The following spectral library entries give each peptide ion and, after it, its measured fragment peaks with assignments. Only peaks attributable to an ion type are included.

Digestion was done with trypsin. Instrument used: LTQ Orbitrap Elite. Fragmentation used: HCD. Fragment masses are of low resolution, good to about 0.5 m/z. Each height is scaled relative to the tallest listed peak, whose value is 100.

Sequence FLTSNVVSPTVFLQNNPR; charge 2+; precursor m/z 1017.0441
175.16   11 (y1)
233.21   10 (a2)
261.11   13 (b2)
272.24   9 (y2)
628.36   18 (y5)
644.48   13 (b6-18)
645.38   14 (b6-17)
662.44   19 (b6)
741.43   14 (y6)
761.50   13 (b7)
888.48   24 (y7)
1088.66   13 (y9)
1185.73   90 (y10)
1186.75   37 (y10 M+1)
1272.76   99 (y11)
1273.68   55 (y11 M+1)
1371.85   100 (y12)
1372.94   45 (y12 M+1)
1470.88   12 (y13)
Match confidence: very strong, 99%

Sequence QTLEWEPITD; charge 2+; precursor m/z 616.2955
133.99   12 (y1)
159.04   10 (immonium W)
213.18   30 (b2-17)
217.10   16 (y2-18)
235.06   100 (y2)
427.25   19 (y4-18)
445.18   29 (y4)
454.19   14 (b4-18)
472.23   14 (b4)
574.34   8 (y5)
640.34   10 (b5-18)
769.40   19 (b6-18)
787.45   46 (b6)
788.42   14 (b6 M+1)
997.57   17 (b8)
1002.61   13 (y8)
Match confidence: very strong, 99%

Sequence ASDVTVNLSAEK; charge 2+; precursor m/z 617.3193
129.09   35 (y1-18)
131.10   10 (a2)
141.09   6 (b2-18)
147.07   5 (y1)
159.04   13 (b2)
256.08   26 (b3-18)
274.07   45 (b3)
276.17   4 (y2)
345.18   31 (a4)
347.11   5 (y3)
355.18   3 (b4-18)
373.15   8 (b4)
431.38   3 (y8^2)
434.22   18 (y4)
456.17   11 (b5-18)
474.23   9 (b5)
547.33   8 (y5)
661.39   29 (y6)
662.46   8 (y6 M+1)
760.46   39 (y7)
761.37   12 (y7 M+1)
861.56   100 (y8)
862.57   41 (y8 M+1)
960.49   19 (y9)
961.53   8 (y9 M+1)
1057.61   4 (y10-18)
1075.65   20 (y10)
1076.66   7 (y10 M+1)
Match confidence: very strong, 99%

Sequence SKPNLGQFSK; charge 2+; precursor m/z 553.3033
129.11   100 (y1-18)
147.10   11 (y1)
198.12   12 (b2-18)
216.15   37 (b2)
234.17   7 (y2)
381.18   6 (y3)
445.90   71 (y8^2)
512.30   9 (a5)
566.26   11 (y5)
597.34   9 (b6)
679.38   8 (y6)
793.46   6 (y7)
844.51   8 (a8)
890.55   97 (y8)
891.56   53 (y8 M+1)
959.45   6 (b9)
Match confidence: very strong, 99%

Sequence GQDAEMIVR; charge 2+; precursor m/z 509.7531
104.06   10 (immonium M)
169.07   47 (b2-17)
175.15   22 (y1)
186.08   35 (b2)
274.21   16 (y2)
284.13   14 (b3-17)
301.12   14 (b3)
387.40   24 (y3)
518.38   33 (y4)
647.39   51 (y5)
648.36   22 (y5 M+1)
718.47   31 (y6)
719.36   12 (y6 M+1)
833.48   100 (y7)
834.42   36 (y7 M+1)
Match confidence: very strong, 99%